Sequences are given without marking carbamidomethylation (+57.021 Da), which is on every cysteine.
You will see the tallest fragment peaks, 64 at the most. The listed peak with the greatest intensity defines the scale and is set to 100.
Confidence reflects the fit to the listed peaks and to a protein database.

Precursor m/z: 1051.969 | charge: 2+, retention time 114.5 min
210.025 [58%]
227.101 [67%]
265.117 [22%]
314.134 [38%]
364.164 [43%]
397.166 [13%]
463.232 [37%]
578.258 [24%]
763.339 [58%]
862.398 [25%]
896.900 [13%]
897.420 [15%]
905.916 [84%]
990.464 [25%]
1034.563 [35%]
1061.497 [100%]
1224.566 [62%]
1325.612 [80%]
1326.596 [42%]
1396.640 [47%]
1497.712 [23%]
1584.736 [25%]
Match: EYPESTATYAQVNADVGCK [firm]
Modifications: only the fixed ones | Molecular formula: C89H135N23O34S | Explained intensity: 76% | Bond coverage: 11 of 18 | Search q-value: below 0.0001 | Organism: Pseudomonas putida | Order not fixed by the main ion series: E1-Y2, P3-E4, S5-T6, Q11-V12, N13-A14, G17-K19
Peak annotations:
227.101	internal-PE
265.117	a2+
314.134	internal-PES
364.164	y3+
463.232	y4+
578.258	y5+
763.339	y7+
905.916	y17++
990.464	y9+
1061.497	y10+
1224.566	y11+
1325.612	y12+
1396.640	y13+
1584.736	y15+

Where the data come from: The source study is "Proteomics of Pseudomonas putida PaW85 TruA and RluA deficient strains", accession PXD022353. Origin (species): Pseudomonas putida KT2440. Conditions of this sample: strain: PaW85 (KT2440 isogenic); material: whole cells; genotype: wild type; medium: M9 glucose + casamino acids; time: mid-log phase. Proteins were digested with trypsin. The instrument was LTQ Orbitrap XL.